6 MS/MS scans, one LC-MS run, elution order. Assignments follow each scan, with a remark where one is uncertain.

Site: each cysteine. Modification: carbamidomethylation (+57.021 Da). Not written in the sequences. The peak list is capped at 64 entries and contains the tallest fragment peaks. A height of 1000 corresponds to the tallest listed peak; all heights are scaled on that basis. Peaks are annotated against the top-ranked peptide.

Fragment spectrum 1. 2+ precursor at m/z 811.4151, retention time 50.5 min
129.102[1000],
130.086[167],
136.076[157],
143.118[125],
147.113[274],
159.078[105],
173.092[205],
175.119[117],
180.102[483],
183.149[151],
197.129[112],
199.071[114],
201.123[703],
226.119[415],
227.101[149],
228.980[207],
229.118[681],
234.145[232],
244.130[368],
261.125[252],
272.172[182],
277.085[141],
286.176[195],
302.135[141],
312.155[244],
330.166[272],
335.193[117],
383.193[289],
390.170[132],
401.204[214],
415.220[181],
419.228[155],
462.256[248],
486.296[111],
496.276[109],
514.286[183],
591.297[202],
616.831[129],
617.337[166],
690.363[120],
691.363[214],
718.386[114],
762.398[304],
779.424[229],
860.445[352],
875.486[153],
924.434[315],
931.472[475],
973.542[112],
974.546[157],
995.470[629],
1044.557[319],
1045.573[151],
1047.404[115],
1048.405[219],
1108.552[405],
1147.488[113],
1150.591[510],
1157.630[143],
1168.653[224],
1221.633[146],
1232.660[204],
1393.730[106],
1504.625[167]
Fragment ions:
147.113	y1
462.256	y4
591.297	y5
690.363	y6
924.434	y8
995.470	y9
1108.552	y10
1221.633	y11
1393.730	y13
229.118	b2
330.166	b3
401.204	b4
514.286	b5
129.102	y1-H2O
130.086	y1-NH3
931.472	y9-CH4SO
1044.557	y10-CH4SO
312.155	b3-H2O
383.193	b4-H2O
496.276	b5-H2O
201.123	a2
779.424	precursor-CH4SO++
286.176	internal TAL
302.135	internal ETA
415.220	internal ETAL
Potential peptides:
1. VETALIASM[Oxidation]VESVEK 90%
Mods: oxidation on M9; Molecular formula: C69H120N16O26S; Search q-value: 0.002

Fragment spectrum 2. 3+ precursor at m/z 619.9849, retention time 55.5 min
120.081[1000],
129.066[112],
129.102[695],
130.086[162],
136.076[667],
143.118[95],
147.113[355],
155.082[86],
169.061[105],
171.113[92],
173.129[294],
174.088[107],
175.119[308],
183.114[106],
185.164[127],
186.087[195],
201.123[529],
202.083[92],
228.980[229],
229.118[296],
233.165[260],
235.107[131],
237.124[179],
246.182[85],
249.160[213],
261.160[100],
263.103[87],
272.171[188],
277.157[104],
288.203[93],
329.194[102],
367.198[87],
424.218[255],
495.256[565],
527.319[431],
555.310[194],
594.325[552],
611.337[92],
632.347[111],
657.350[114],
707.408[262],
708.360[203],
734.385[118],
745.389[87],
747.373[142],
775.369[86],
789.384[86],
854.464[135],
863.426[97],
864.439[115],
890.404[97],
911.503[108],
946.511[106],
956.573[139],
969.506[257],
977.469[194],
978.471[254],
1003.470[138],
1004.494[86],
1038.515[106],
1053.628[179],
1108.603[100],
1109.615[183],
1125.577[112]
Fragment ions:
147.113	y1
367.198	y3
424.218	y4
495.256	y5
594.325	y6
707.408	y7
969.506	y9
229.118	b2
789.384	b7
1003.470	b9
129.102	y1-H2O
130.086	y1-NH3
863.426	y16-H2O++
708.360	b13-H2O++
201.123	a2
129.066	internal AG
143.118	internal VA-CO
171.113	internal VA
186.087	internal AGG
233.165	internal FL-CO
235.107	internal DF-CO
261.160	internal FL
263.103	internal DF
120.081	imm F
136.076	imm Y
Potential peptides:
1. IDVKEM[Oxidation]GVDFLVAGGYK with an M+1 precursor 99%
Mods: oxidation on M6; Molecular formula: C84H133N19O26S; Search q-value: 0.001

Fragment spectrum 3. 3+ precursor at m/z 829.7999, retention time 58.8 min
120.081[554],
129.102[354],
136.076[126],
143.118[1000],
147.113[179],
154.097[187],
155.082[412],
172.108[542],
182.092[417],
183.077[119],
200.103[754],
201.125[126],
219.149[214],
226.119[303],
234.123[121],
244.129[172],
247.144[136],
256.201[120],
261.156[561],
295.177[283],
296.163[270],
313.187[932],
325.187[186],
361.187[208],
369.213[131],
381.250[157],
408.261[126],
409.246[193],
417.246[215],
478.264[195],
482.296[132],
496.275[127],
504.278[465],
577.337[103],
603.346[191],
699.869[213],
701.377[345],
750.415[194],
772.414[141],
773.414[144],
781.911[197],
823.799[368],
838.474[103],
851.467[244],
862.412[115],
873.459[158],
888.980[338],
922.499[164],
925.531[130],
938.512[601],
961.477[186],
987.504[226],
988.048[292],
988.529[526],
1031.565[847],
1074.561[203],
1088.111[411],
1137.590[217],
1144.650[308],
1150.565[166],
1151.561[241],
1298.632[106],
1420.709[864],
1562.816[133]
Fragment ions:
147.113	y1
261.156	y2
417.246	y4
504.278	y5
603.346	y6
750.415	y7
851.467	y8
922.499	y9
1137.590	y11
1420.709	y14
200.103	b2
313.187	b3
129.102	y1-H2O
244.129	y2-NH3
182.092	b2-H2O
183.077	b2-NH3
295.177	b3-H2O
296.163	b3-NH3
408.261	b4-H2O
409.246	b4-NH3
496.275	b5-NH3
172.108	a2
201.125	internal LS
219.149	internal FV-CO
247.144	internal FV
120.081	imm F
Potential peptides:
1. QALLSVVNIKPADSQATFVSGVNK with an M+1 precursor 85%
Mods: none; Molecular formula: C110H184N30O35; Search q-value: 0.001

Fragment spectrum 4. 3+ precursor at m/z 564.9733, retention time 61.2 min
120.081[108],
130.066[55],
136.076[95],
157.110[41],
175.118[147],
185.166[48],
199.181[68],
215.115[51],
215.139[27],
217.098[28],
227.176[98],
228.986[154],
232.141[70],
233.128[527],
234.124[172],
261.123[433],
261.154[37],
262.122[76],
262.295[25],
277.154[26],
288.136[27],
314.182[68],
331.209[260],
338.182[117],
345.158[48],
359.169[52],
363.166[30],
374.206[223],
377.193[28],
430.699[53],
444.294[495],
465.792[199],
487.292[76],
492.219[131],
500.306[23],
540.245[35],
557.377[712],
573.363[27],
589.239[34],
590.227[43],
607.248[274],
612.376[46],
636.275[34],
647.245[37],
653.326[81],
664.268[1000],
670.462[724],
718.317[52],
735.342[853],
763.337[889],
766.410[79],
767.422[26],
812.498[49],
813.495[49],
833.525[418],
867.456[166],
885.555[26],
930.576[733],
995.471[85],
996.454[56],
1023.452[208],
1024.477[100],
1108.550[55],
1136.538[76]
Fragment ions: -
Potential peptides: unidentified

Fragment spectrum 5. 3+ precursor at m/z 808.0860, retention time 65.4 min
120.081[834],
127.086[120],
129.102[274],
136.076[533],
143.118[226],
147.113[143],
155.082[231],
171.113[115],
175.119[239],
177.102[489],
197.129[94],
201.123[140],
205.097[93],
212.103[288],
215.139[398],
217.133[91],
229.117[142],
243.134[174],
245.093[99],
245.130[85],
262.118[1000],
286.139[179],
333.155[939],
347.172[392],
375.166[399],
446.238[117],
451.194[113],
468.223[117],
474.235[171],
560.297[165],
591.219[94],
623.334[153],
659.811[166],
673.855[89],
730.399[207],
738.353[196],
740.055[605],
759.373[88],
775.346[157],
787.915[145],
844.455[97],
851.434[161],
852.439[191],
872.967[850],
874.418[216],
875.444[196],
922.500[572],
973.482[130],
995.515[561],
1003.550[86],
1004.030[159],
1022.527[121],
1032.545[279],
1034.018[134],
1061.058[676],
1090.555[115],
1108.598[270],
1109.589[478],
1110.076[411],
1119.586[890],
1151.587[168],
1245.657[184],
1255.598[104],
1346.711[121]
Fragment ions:
175.119	y1
995.515	y8
1108.598	y9
1245.657	y10
623.334	y10++
1346.711	y11
673.855	y11++
730.399	y12++
787.915	y13++
844.455	y14++
872.967	y15++
922.500	y16++
1004.030	y17++
1032.545	y18++
1061.058	y19++
1109.589	y20++
740.055	y20+++
205.097	b2
177.102	a2
127.086	internal PG-CO
143.118	internal GL-CO
155.082	internal PG
171.113	internal GL
197.129	internal LT-H2O
201.123	internal LD-CO
212.103	internal PGG
215.139	internal LT
217.133	internal FP-CO
229.117	internal LD
245.130	internal FP
286.139	internal GLD
375.166	internal PGGY
474.235	internal PGGYV
120.081	imm F
136.076	imm Y
Potential peptides:
1. GFPGGYVGLDLTHLGESYIK[Methyl]ER 50%
2. GFPGGYVGLDLTHLGESYIKE[Methyl]R 15%
3. GFPGGYVGLDLTHLGE[Methyl]SYIKER 15%
Too few site-determining ions to place the modification firmly.

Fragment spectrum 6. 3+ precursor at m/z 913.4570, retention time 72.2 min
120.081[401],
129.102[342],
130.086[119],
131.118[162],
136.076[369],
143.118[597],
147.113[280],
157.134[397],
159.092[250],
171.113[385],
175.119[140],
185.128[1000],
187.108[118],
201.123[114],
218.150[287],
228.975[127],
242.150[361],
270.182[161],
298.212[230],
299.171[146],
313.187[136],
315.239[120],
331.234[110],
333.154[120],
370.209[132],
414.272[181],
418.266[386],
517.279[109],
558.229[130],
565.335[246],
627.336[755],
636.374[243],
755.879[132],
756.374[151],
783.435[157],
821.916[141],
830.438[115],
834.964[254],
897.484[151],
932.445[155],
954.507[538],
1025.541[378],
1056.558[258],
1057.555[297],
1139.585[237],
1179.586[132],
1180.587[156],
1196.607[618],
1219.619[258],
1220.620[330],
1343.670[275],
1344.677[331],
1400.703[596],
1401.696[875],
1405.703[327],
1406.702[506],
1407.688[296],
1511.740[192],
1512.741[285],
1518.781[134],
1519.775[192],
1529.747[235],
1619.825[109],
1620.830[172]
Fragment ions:
175.119	y1
627.336	y5
1057.555	y9
1220.620	y10
1406.702	y11
1519.775	y12
1620.830	y13
171.113	b2
270.182	b3
1219.619	b12
1518.781	b14
143.118	a2
299.171	internal ANL
120.081	imm F
136.076	imm Y
159.092	imm W
Potential peptides:
1. GIVSQYDGANLTIWYSTQ[Deamidated]IPHFAR 85%
Mods: deamidation on Q18; Molecular formula: C126H184N32O37; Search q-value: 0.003

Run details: Sample conditions: organism: Metallosphaera javensis and Candidatus Micrarchaeota ARM-1; material: whole cells; treatment: co-culture with symbiont ARM-1. The peptides result from digestion with trypsin. Fragmentation: HCD; instrument: Orbitrap Exploris 480.